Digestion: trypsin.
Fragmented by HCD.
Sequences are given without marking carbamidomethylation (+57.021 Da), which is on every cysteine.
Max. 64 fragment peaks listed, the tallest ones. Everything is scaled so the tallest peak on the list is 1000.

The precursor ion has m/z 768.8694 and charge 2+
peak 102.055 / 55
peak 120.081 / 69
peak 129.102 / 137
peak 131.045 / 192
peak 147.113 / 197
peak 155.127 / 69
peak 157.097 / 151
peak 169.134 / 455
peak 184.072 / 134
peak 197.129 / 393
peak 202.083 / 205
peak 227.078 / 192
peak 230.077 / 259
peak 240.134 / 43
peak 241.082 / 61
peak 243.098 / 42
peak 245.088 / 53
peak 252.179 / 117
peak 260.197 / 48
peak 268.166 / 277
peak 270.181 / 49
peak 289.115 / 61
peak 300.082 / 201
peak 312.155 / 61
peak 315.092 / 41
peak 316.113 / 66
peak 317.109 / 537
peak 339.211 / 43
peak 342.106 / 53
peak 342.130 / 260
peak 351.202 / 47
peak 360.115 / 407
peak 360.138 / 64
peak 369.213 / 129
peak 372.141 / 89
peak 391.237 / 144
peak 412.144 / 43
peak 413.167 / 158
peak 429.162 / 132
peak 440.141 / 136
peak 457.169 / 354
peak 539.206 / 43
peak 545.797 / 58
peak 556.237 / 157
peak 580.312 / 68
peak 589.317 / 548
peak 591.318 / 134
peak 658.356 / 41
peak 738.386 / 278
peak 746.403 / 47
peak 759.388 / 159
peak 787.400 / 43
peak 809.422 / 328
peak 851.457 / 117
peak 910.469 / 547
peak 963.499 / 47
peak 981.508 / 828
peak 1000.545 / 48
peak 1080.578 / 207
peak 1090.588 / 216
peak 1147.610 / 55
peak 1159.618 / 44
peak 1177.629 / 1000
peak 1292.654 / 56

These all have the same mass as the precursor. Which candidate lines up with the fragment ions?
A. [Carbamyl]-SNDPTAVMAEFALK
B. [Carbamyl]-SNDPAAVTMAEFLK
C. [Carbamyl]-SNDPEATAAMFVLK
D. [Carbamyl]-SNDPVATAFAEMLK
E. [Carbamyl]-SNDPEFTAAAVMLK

Best fit: D
The matched b and y ions number 11 for A, 11 for B, 10 for C, 17 for D and 11 for E.

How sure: very high
Ion assignments: 1177.629: y11, 981.508: y9, 589.317: y11(2+), 910.469: y8, 169.134: int. PV-CO, 360.115: b3, 197.129: int. PV, 457.169: b4, 809.422: y7, 738.386: y6, 268.166: int. PVA, 230.077: int. ND, 1080.578: y10, 202.083: int. ND-CO, 147.113: y1, 131.045: b1, 227.078: b2-H2O, 556.237: b5, 391.237: y3, 129.102: y1-H2O, 440.141: b4-NH3, 591.318: y5, 369.213: int. PVAT, 120.081: imm. F, 580.312: y11-H2O(2+), 312.155: int. DPV, 1292.654: y12, 102.055: imm. E, 245.088: b2, 342.106: b3-H2O, 260.197: y2, 963.499: y9-H2O, 1159.618: y11-H2O, 539.206: b5-NH3